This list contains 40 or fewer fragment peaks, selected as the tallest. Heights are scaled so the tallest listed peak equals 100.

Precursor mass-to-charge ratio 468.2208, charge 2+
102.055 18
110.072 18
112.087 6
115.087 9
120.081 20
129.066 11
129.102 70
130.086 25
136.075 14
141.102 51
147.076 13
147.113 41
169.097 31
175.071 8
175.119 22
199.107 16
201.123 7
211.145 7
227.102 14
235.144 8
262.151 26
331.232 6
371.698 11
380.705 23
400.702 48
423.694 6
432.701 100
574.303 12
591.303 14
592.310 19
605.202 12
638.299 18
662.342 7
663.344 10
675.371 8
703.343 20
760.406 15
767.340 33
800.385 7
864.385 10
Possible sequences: {"APEC(+57.02)M(+15.99)ALK": "very strong, 99%"}
Modified residues: carbamidomethylation on C4 and oxidation on M5 | Formula: C38H66N10O13S2 | Monoisotopic mass: 934.4252 Da | Precursor error: +1.9 ppm | Bond coverage: 5 of 7 | Organism: Homo sapiens | Residues the ladder does not order: C4-M5, A6-L7
Labelled peaks: y7^2+ at 432.701, y1-H2O at 129.102, a2 at 141.102, y7-CH4SO^2+ at 400.702, y1 at 147.113, y6 at 767.340, b2 at 169.097, y1-NH3 at 130.086, y6-CH4SO at 703.343, y5 at 638.299, imm E at 102.055, int(PE-CO) at 199.107, int(PE) at 227.102, y5-CH4SO at 574.303, b5 at 605.202, y7 at 864.385, y3 at 331.232, y7-H2O^2+ at 423.694

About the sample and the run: The sample was obtained from Homo sapiens. The sample: strain: primary erythroid progenitor (CFU-E) cells; material: whole cell lysate; clinical group: healthy donor; treatment: unstimulated, growth factor deprived; method: label-free LC-MS/MS, Q Exactive. Protein cleavage by trypsin. Tandem mass spectra were obtained by HCD.